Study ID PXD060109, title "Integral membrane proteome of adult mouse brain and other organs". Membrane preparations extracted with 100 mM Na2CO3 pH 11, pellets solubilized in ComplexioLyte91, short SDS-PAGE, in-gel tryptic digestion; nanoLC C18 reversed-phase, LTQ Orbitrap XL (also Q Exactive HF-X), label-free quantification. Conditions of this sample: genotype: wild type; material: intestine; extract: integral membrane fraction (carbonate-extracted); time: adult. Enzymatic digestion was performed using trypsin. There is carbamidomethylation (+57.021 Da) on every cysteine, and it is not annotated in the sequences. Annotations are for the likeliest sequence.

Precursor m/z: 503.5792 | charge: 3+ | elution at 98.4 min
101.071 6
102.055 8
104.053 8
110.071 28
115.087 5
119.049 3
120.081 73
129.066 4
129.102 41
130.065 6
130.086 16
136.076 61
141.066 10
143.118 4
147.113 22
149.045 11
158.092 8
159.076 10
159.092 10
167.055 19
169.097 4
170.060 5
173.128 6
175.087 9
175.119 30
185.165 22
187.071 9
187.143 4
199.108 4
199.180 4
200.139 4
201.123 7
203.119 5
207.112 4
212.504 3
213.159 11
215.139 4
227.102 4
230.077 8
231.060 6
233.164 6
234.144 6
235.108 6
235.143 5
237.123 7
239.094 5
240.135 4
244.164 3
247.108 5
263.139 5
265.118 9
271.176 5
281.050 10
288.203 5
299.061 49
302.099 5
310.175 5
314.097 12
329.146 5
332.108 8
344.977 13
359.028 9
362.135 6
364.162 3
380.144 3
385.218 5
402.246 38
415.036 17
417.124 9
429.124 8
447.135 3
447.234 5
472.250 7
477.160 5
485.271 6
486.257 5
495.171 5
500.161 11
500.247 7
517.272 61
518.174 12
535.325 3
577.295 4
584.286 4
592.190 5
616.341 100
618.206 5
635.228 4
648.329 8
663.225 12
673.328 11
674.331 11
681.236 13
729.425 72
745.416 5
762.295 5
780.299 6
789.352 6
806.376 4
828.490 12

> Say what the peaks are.
| m/z | ion |
|---|---|
| 175.119 | y1 |
| 288.203 | y2 |
| 402.246 | y3 |
| 517.272 | y4 |
| 616.341 | y5 |
| 729.425 | y6 |
| 828.490 | y7 |
| 187.071 | b2 |
| 302.099 | b3 |
| 417.124 | b4 |
| 518.174 | b5 |
| 681.236 | b6 |
| 780.299 | b7 |
| 158.092 | y1-NH3 |
| 271.176 | y2-NH3 |
| 385.218 | y3-NH3 |
| 500.247 | y4-NH3 |
| 500.161 | b5-H2O |
| 663.225 | b6-H2O |
| 762.295 | b7-H2O |
| 159.076 | a2 |
| 185.165 | internal VI-CO |
| 213.159 | internal VI |
| 230.077 | internal DN |
| 231.060 | internal DD |
| 235.143 | internal YV-CO |
| 237.123 | internal TY-CO |
| 247.108 | internal TY-H2O |
| 263.139 | internal YV |
| 265.118 | internal TY |
| 314.097 | internal DDT-H2O |
| 329.146 | internal VDN |
| 332.108 | internal DDT |
| 362.135 | internal DTY-H2O |
| 380.144 | internal DTY |
| 447.135 | internal DDDT |
| 495.171 | internal DDTY |
| 136.076 | immonium Y |

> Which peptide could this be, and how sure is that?
1. ADDDTYVIVDNLR	0.99

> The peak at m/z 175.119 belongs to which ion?
The ion at m/z 175.119 is y1, corresponding to the last residue (R), charge 1+.